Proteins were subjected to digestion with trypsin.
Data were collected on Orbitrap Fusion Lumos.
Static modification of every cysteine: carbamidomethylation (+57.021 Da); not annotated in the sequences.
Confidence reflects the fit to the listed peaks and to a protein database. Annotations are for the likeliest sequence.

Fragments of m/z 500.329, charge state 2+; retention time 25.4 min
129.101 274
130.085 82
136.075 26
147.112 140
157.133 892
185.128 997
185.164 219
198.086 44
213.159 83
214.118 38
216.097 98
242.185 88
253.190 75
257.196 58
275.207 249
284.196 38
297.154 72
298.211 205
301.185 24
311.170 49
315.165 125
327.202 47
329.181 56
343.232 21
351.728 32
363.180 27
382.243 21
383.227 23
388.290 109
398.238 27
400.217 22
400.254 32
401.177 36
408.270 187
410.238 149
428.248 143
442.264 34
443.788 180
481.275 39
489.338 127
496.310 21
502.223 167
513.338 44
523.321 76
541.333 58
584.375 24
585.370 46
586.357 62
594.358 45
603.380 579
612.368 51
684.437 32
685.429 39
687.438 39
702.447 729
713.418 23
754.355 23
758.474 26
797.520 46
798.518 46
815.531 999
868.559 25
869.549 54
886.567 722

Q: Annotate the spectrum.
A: [(147.112, "y1 +K"), (275.207, "y2 +K"), (388.290, "y3 +L"), (489.338, "y4 +T"), (603.380, "y5 +N"), (702.447, "y6 +V"), (351.728, "y6(2+)"), (815.531, "y7 +L"), (408.270, "y7(2+)"), (886.567, "y8 +A"), (443.788, "y8(2+)"), (185.128, "b2 +IA"), (298.211, "b3 +L"), (612.368, "b6 +VNT"), (129.101, "y1-18"), (130.085, "y1-17"), (257.196, "y2-18"), (585.370, "y5-18"), (586.357, "y5-17"), (684.437, "y6-18"), (797.520, "y7-18"), (868.559, "y8-18"), (869.549, "y8-17"), (594.358, "b6-18"), (157.133, "a2"), (584.375, "a6"), (185.164, "internal LV-28"), (198.086, "internal NT-18"), (213.159, "internal LV"), (214.118, "internal VN"), (216.097, "internal NT"), (242.185, "internal LK"), (284.196, "internal ALV"), (297.154, "internal VNT-18"), (311.170, "internal NTL-18"), (315.165, "internal VNT"), (327.202, "internal LVN"), (329.181, "internal NTL"), (343.232, "internal TLK"), (398.238, "internal ALVN"), (428.248, "internal LVNT"), (798.518, "y7-18 iso1")]

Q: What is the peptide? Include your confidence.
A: IALVNTLKK
Confidence: secure

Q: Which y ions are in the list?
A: y1, y2, y3, y4, y5, y6, y7 and y8.

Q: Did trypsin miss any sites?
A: The chain stayed uncut after K8, which makes 1.

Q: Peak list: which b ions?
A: b2, b3 and b6.

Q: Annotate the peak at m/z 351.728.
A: The peak at m/z 351.728 is the ion y6(2+), which here means the last 6 residues (VNTLKK), charge 2+.